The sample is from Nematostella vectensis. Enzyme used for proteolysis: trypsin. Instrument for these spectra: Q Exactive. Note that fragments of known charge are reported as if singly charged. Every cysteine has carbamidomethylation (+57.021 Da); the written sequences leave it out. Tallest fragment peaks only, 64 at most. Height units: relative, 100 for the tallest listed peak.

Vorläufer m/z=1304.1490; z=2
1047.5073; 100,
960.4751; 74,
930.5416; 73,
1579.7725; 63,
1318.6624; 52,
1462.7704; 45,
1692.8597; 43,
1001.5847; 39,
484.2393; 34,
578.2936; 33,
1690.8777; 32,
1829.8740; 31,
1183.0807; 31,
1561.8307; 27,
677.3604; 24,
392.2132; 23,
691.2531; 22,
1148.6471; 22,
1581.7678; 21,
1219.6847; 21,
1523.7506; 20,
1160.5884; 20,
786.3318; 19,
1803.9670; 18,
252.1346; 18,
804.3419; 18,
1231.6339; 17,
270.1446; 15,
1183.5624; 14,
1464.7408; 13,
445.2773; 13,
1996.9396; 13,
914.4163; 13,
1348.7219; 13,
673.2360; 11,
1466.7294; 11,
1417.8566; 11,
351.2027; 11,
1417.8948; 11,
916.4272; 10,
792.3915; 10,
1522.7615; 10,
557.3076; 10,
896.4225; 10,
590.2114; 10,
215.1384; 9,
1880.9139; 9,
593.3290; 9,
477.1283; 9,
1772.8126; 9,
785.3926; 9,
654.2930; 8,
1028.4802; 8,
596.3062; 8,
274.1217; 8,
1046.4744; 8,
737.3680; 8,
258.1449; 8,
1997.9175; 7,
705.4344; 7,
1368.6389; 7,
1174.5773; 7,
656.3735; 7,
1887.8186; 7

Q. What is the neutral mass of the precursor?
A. In daltons, 2606.283, from (m/z − 1.00728) × 2.

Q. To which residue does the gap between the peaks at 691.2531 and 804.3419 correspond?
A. The gap is 113.0888, which matches leucine or isoleucine (L/I), residue mass 113.0841.

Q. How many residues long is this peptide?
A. Residues: 23.

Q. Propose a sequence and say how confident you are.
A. TLDDMDIIEVNEAFAPQFLAVQK (prob. 99%)

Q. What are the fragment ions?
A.
y_8: 930.5416
y_13: 1462.7704
y_9: 1001.5847
y_15: 1690.8777
y_14: 1561.8307
b_6: 691.2531
y_10: 1148.6471
y_11: 1219.6847
b_7-H2O: 786.3318
y_16: 1803.9670
b_7: 804.3419
y_4: 445.2773
y_12: 1348.7219
PQFLA internal: 557.3076
b_2: 215.1384
DDMD internal: 477.1283
b_9: 1046.4744
y_2-NH3: 258.1449
y_6: 705.4344
PQFLAV internal: 656.3735

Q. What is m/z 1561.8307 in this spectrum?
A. m/z 1561.8307 corresponds to y_14, i.e. the last 14 residues (VNEAFAPQFLAVQK), charge 1+.

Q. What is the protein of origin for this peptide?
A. Uncharacterized protein (NEMVEDRAFT_v1g188937, A7SEN0), residues 310 to 332.

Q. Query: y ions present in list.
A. y4, y6, y8, y9, y10, y11, y12, y13, y14, y15 and y16.

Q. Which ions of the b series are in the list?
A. b2, b6, b7 and b9.